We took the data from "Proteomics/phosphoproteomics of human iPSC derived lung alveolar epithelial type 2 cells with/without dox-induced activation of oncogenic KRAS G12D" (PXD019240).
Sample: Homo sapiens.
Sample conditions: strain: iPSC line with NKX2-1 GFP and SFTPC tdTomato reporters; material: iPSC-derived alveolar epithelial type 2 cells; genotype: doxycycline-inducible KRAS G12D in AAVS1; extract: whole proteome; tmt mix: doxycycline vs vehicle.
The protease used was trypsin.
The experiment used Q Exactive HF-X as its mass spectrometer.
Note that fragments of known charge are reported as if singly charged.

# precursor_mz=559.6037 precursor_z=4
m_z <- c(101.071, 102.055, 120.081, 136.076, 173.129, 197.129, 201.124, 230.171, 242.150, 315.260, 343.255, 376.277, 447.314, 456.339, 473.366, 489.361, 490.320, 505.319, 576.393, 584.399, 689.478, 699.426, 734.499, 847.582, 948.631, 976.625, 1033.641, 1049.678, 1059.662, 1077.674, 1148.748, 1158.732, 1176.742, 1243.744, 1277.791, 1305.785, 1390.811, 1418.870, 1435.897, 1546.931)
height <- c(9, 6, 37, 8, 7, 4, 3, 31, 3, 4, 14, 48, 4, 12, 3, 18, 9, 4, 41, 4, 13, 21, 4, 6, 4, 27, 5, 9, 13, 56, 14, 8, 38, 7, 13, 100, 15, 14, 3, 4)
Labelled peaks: y1 +K[TMT6plex] 376.28, y2 +L 489.36, y3 +S 576.39, y4 +I 689.48, y7 +ELQ 1059.66, y8 +V 1158.73, b2 +[TMT6plex]-K[TMT6plex]F 734.50, b3 +L 847.58, b4 +E 976.63, b5 +T 1077.67, b6 +V 1176.74, b7 +E 1305.79, b8 +L 1418.87, b9 +Q 1546.93, a4 948.63, a5 1049.68, a6 1148.75, a7 1277.79, int(TV-CO) 173.13, int(TV) 201.12, int(LQ) 242.15, imm(Q) 101.07, imm(E) 102.06, imm(F) 120.08, whole tag 230.17
Match: [TMT6plex]-K[TMT6plex]FLETVELQISLK[TMT6plex]
How sure: 99%
Competing matches: n/a
Formula: C96[13C]12H182N19[15N]3O27; Theoretical neutral mass: 2234.3858 Da; Backbone bonds with an ion: 11 of 12; Precursor neutral mass: 2234.386 Da; Residues the ladder does not order: K1-F2